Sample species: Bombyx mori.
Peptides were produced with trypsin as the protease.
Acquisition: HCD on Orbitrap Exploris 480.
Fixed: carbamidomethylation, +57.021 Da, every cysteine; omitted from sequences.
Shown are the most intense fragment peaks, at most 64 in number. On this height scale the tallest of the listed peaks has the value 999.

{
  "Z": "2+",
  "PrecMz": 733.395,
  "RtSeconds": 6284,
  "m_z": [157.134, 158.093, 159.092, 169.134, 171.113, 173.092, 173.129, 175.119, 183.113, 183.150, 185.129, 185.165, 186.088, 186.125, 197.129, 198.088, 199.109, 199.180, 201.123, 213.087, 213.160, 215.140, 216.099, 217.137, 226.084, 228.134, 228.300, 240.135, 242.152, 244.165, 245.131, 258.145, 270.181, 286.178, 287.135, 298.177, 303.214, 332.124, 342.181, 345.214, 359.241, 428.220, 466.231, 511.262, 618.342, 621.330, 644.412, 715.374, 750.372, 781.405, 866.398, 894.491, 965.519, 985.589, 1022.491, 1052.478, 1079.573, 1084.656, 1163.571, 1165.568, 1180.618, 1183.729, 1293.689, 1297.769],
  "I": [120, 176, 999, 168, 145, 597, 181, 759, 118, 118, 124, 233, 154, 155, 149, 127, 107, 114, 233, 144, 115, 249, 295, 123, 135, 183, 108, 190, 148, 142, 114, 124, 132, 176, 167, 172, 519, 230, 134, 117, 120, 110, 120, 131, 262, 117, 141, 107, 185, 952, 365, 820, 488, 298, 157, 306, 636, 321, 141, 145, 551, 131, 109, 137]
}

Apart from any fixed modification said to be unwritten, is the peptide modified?
No, there is none to report.

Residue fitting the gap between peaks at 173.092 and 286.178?
Observed difference: 113.086. Matching residue: leucine or isoleucine (L/I). Residue mass: 113.084.

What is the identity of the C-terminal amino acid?
R, arginine.

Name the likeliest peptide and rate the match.
TALTNAIYQMALR (prob. 99%)

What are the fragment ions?
158.093 is y1-NH3 | 173.092 is b2 | 175.119 is y1 | 286.178 is b3 | 287.135 is int(TNA) | 359.241 is y3 | 618.342 is y5 | 781.405 is y6 | 894.491 is y7 | 965.519 is y8 | 1079.573 is y9 | 1180.618 is y10 | 1293.689 is y11

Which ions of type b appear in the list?
b2 and b3.

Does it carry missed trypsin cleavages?
None present.